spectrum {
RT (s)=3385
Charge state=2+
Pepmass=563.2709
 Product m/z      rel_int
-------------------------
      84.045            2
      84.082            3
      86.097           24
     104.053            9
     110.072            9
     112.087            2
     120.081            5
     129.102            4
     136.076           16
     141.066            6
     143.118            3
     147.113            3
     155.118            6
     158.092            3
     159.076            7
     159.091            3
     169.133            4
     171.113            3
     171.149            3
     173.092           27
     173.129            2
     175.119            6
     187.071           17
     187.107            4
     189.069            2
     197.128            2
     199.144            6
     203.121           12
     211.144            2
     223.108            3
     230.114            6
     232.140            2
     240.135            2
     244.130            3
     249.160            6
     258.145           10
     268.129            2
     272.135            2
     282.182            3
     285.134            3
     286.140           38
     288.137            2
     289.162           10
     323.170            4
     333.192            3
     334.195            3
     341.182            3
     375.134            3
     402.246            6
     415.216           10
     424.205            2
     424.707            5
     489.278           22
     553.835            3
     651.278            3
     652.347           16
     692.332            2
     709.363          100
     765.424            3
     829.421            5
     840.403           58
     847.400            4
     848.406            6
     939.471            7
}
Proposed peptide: ADVMGYSLGGR
Probability: 0.99
Modifications: none | Formula: C47H76N14O16S | Monoisotopic mass: 1124.5284 Da | Precursor error: -1.1 ppm | Share of listed intensity explained: 66% | Bond coverage: 9 of 10 | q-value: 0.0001 | Neutral mass: 1124.527 Da | Order not shown by the fragments: A1-D2
Matched peaks:
175.119: y1+
232.140: y2+
289.162: y3+
402.246: y4+
489.278: y5+
652.347: y6+
709.363: y7+
840.403: y8+
939.471: y9+
187.071: b2+
286.140: b3+
158.092: y1-NH3+
272.135: y3-NH3+
692.332: y7-NH3+
268.129: b3-H2O+
159.076: a2+
258.145: a3+
143.118: internal LG-CO
171.113: internal LG
189.069: internal MG
288.137: internal VMG
86.097: immonium L/I
104.053: immonium M
112.087: immonium R-NH3
136.076: immonium Y

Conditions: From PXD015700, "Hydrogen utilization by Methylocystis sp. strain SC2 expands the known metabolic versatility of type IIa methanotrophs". The sample originates from Methylocystis hydrogenophila. Conditions of this sample: strain: SC2; material: cells. Digest: trypsin. Instrument | Q Exactive.